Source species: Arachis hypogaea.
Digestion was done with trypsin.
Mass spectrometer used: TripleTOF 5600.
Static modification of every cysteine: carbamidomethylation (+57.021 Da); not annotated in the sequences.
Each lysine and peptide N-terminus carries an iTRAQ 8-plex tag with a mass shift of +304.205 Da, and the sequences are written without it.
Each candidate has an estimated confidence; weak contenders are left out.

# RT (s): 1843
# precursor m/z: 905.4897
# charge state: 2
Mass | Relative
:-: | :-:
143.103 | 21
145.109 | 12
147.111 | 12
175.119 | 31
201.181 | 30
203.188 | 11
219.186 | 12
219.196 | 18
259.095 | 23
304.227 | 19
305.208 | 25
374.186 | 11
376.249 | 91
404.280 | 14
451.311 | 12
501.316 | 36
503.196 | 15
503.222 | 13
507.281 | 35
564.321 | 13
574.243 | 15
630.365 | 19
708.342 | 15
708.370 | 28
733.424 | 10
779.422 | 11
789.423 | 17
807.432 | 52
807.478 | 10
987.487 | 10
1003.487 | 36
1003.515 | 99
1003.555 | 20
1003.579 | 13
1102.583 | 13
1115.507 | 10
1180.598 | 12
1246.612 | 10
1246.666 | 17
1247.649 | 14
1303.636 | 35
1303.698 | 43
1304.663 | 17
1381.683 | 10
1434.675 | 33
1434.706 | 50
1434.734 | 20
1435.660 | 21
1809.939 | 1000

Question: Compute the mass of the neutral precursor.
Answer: 1808.965 Da, i.e. (m/z − 1.00728) × 2.

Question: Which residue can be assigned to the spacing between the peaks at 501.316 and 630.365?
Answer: The two peaks differ by 129.049; this matches glutamate (E), residue mass 129.043.

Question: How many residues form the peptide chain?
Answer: 15 residues in total.

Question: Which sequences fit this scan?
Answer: AMGGSVPFEEALAAR
How sure: high

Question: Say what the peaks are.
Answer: 175.119 [y1]; 376.249 [b1]; 501.316 [y5]; 507.281 [b2]; 564.321 [b3]; 630.365 [y6]; 708.370 [b5]; 789.423 [b6-H2O]; 807.432 [b6]; 1003.515 [y9]; 1102.583 [y10]; 1180.598 [b9]; 1246.666 [y12]; 1434.706 [y14]; 1809.939 [precursor]

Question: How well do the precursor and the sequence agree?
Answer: The computed m/z is 905.4772; the error is therefore +13.8 ppm.